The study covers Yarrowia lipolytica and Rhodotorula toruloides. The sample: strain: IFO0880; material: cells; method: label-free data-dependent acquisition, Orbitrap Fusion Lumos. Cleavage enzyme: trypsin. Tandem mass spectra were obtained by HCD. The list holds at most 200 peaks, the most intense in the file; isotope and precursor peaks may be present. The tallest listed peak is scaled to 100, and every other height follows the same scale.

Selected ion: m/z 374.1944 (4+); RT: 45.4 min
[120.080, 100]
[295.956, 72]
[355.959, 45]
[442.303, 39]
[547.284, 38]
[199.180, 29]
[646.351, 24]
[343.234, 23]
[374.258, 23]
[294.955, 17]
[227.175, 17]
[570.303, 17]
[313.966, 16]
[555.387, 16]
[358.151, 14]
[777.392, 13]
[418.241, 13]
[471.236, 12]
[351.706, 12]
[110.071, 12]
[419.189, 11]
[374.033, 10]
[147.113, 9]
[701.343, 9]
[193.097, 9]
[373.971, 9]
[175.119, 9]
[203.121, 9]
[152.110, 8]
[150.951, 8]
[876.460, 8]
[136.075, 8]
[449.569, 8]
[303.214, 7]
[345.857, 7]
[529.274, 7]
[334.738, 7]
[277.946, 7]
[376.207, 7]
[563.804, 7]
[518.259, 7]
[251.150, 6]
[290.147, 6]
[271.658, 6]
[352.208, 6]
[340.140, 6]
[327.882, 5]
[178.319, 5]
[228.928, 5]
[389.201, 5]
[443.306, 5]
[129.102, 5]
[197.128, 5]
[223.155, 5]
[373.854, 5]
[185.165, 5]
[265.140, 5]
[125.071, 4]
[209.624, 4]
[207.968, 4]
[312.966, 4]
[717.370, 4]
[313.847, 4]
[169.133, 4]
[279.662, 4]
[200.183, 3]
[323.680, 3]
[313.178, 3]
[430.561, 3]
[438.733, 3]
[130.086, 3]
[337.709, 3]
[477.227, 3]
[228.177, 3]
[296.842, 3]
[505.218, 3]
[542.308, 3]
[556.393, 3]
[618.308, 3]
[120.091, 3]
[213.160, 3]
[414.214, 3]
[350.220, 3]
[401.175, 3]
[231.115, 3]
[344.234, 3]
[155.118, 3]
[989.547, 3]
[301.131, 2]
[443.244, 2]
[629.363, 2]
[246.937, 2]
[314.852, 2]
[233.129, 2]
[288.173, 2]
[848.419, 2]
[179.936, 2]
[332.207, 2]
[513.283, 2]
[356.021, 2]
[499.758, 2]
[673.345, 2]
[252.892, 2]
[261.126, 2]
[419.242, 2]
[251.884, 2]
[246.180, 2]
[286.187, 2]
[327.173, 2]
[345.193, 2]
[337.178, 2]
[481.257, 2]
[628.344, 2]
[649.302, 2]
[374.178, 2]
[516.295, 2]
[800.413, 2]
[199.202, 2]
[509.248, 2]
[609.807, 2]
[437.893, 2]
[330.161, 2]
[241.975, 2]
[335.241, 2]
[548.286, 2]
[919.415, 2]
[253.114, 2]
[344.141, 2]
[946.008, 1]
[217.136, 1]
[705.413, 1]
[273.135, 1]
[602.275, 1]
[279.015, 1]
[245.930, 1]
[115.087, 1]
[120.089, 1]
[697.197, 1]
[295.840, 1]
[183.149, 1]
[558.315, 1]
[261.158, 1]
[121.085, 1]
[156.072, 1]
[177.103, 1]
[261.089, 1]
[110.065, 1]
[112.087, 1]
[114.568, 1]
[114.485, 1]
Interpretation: FGYHIVMVEDRK
Posterior probability: 0.99
Modified residues: none; Chemical formula: C68H104N18O18S; Precursor mass error: -0.8 ppm; Neutral mass: 1492.748 Da; Order not fixed by the main ion series: none
Assignments: 147.113: y1 | 303.214: y2 | 152.110: y2^2+ | 418.241: y3 | 209.624: y3^2+ | 547.284: y4 | 646.351: y5 | 323.680: y5^2+ | 777.392: y6 | 389.201: y6^2+ | 876.460: y7 | 438.733: y7^2+ | 989.547: y8 | 563.804: y9^2+ | 376.207: y9^3+ | 430.561: y10^3+ | 449.569: y11^3+ | 505.218: b4 | 253.114: b4^2+ | 618.308: b5 | 717.370: b6 | 848.419: b7 | 129.102: y1-H2O | 130.086: y1-NH3 | 286.187: y2-NH3 | 529.274: y4-H2O | 265.140: y4-H2O^2+ | 628.344: y5-H2O | 177.103: a2 | 477.227: a4 | 350.220: HIV internal | 358.151: GYH internal | 401.175: EDR internal | 414.214: YHI internal | 471.236: GYHI internal | 481.257: HIVM internal | 513.283: YHIV internal | 110.071: immonium H | 112.087: immonium R-NH3 | 120.080: immonium F | 136.075: immonium Y | 121.085: immonium F 13C | 419.242: y3 13C | 548.286: y4 13C